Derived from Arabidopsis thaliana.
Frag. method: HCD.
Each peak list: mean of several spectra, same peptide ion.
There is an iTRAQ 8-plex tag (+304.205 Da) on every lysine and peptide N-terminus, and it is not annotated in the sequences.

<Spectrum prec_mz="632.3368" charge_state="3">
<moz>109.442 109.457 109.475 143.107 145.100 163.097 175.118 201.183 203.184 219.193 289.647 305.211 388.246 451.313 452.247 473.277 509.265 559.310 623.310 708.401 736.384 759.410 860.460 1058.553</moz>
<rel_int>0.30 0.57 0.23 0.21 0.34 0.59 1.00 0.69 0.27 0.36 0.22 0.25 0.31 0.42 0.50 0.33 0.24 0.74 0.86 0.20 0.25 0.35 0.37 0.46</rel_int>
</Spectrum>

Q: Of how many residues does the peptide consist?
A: Residues: 15.

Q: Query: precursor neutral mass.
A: It is 1893.989 Da, since (m/z − 1.00728) × 3 gives that value.

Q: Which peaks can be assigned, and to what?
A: 175.12 -> y1 +R; 473.28 -> y4 +GQI; 759.41 -> y7 +GTQ; 860.46 -> y8 +T; 1058.55 -> y10 +PT; 452.25 -> b1 +M(+15.99); 509.27 -> b2 +G; 623.31 -> b3 +N; 736.38 -> b4 +I; 559.31 -> b3-CH4SO; 708.40 -> a4; 305.21 -> whole tag

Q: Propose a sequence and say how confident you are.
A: M(+15.99)GNITPTTGTQGQIR (firm, 99%)

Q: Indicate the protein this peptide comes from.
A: Peroxidase 33 (PER33, P24101), residues 315 to 329 (other genes whose proteins hold it: 1).

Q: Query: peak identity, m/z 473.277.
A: The ion y4 accounts for m/z 473.277: the last 4 residues (GQIR), charge 1+.

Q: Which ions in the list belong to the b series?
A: b1, b2, b3 and b4.